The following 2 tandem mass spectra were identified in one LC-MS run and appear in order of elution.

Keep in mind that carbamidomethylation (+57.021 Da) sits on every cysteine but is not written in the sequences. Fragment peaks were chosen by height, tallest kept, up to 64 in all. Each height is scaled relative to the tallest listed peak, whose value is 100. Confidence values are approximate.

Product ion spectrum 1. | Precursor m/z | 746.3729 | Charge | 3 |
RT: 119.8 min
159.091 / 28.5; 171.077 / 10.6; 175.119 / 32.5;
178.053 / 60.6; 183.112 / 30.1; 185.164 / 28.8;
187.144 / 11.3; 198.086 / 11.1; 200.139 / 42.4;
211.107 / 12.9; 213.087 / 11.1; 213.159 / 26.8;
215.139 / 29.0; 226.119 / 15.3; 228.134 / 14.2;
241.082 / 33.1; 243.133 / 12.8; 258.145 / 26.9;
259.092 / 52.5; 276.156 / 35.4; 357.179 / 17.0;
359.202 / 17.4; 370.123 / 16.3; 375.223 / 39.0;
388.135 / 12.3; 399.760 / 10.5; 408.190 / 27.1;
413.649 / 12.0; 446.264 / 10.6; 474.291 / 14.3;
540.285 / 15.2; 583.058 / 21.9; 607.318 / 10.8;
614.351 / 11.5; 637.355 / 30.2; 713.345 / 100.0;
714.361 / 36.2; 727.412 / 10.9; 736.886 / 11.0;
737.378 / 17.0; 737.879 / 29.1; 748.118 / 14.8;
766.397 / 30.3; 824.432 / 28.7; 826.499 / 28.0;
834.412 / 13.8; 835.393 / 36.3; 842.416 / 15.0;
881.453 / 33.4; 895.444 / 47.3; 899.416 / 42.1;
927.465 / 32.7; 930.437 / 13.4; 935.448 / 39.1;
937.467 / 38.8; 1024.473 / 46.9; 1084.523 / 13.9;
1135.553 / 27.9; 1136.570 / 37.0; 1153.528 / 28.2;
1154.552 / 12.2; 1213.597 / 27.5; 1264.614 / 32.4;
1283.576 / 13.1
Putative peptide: KKVEEVLEEEEEEYVVEK
Conf.: almost certain, 99%
Other candidates: none close
Modified residues: none
Mass error: -1.3 ppm
Intensity explained: 23%
Protein's organism: Mus musculus
Order not shown by the fragments: K1-E5, V6-L7, E17-K18
Fragment annotation: y2-H2O at 258.145; y2 at 276.156; internal-EEE-H2O at 370.123; y3 at 375.223; internal-EEE at 388.135; y4 at 474.291; b10++ at 607.318; b5 at 614.351; y5 at 637.355; y6 at 766.397; b7 at 826.499; y7 at 895.444; y8 at 1024.473; y9 at 1153.528

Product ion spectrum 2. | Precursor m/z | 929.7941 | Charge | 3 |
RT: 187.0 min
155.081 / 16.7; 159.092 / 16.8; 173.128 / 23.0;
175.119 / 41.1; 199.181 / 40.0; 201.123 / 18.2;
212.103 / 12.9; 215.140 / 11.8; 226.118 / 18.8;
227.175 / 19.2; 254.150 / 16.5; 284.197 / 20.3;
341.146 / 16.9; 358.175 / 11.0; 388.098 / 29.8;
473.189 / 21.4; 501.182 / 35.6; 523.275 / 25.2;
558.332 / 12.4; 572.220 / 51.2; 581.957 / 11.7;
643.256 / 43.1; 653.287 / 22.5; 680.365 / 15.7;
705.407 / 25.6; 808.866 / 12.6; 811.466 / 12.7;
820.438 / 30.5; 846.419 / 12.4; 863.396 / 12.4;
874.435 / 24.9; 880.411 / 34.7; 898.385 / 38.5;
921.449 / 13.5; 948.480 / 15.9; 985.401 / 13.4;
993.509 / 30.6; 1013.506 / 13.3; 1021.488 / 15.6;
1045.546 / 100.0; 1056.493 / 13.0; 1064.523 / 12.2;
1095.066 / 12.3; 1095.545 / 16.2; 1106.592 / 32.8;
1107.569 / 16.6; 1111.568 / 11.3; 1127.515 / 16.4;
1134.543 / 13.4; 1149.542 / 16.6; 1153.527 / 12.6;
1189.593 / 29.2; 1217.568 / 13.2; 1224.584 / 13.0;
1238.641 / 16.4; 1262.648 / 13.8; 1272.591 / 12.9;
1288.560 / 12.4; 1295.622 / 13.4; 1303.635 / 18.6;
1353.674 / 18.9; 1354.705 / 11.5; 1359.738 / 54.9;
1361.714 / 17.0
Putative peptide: IIGIFSGHQWVDMNGSPQDFNVAVR
Conf.: highly likely, 90%
Other candidates: none close
Modified residues: none
Mass error: +0.2 ppm
Intensity explained: 33%
Protein's organism: Mus musculus
Order not shown by the fragments: I4-D12, G15-S16, N21-V24
Fragment annotation: W immonium at 159.092; y1 at 175.119; a2 at 199.181; b2 at 227.175; b3 at 284.197; internal-PQD at 341.146; y9++ at 523.275; y5 at 558.332; y6 at 705.407; y7 at 820.438; b16-NH3++ at 863.396; y8 at 948.480; y9 at 1045.546; y11 at 1189.593; y23-NH3++ at 1272.591; y12 at 1303.635; b12 at 1353.674

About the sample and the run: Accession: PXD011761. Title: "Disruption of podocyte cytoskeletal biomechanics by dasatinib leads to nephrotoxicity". This one is from Mus musculus. Recorded for this sample: strain: conditionally immortalized mouse podocyte line; material: differentiated podocytes (cultured cells); treatment: dasatinib; dose: 2 µM; time: 1 h treatment; extract: phosphotyrosine immunoprecipitation, in-gel trypsin digest. The proteins underwent trypsin digestion. Recorded on Q Exactive.